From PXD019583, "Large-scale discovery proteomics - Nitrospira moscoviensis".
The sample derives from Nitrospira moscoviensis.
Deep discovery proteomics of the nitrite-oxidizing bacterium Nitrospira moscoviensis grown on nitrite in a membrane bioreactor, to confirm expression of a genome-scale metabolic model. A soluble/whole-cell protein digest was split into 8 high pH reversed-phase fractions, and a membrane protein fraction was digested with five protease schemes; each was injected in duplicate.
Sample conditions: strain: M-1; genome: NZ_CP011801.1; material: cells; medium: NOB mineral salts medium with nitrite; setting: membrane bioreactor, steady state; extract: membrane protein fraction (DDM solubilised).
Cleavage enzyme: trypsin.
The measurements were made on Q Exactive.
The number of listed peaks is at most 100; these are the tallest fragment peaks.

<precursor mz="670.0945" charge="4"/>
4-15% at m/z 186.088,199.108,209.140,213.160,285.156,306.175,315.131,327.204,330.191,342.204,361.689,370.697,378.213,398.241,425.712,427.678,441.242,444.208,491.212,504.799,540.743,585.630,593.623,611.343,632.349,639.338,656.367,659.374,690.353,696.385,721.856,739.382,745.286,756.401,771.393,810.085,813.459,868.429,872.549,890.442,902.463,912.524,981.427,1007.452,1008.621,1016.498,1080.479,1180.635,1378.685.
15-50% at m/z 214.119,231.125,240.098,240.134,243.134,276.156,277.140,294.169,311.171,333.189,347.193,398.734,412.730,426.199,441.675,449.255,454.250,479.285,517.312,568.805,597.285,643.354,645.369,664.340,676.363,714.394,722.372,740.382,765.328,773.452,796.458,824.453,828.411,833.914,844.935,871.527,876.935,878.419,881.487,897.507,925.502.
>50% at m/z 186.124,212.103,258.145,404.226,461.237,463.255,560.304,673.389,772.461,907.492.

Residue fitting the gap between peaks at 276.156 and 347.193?
The gap is 71.037, which matches alanine (A), residue mass 71.037.

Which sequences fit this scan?
GKHRPTFTPNVDM(+15.99)GDHVVIVNAEK, probability 99%

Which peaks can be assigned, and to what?
186.088: int(NA)
186.124: b(2)
199.108: int(PT)
212.103: int(PN)
213.160: int(VI)
214.119: int(NV)
231.125: y(4)++
258.145: y(2)-H2O
276.156: y(2)
285.156: int(VNA)
294.169: int(HR)
311.171: int(PNV)
315.131: int(NAE)
327.204: int(IVN)
330.191: b(6)-H2O++
347.193: y(3)
398.241: int(IVNA)
412.730: b(7)++
426.199: int(PNVD)
444.208: y(4)-NH3
454.250: b(8)-H2O++
461.237: y(4)
463.255: b(8)++
479.285: b(4)
504.799: y(9)++
560.304: y(5)
568.805: b(10)++
656.367: y(6)-NH3
659.374: b(6)-H2O
664.340: y(12)++
673.389: y(6)
721.856: y(13)++
771.393: y(14)++
772.461: y(7)
796.458: a(7)
824.453: b(7)
828.411: y(15)++
844.935: y(16)-CH4SO++
868.429: y(16)-NH3++
871.527: y(8)
876.935: y(16)++
897.507: a(8)
907.492: b(8)-H2O
925.502: b(8)
1180.635: y(11)

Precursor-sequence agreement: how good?
Compared with the calculated m/z (670.0933), the error amounts to +1.7 ppm.

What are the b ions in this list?
b2, b4, b7, b8 and b10.